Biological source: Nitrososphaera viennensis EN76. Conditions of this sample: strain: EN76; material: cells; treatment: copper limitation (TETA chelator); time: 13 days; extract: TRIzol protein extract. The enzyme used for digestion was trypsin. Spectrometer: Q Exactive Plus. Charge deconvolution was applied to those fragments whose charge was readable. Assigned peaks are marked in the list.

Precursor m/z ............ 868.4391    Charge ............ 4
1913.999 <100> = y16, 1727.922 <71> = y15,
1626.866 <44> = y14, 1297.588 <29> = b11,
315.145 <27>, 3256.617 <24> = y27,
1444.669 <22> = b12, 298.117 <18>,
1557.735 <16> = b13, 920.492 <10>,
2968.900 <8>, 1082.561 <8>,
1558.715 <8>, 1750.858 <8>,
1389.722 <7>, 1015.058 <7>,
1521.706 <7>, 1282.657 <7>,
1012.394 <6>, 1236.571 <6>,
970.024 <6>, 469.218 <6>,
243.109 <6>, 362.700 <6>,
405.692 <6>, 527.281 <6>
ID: TLEMYRPDFSGFLWTTILC(+57.02)LDNRNPAIAR
Confidence in the match: 60%
Other candidates: none of these 40%
Observed mass: 3469.727 Da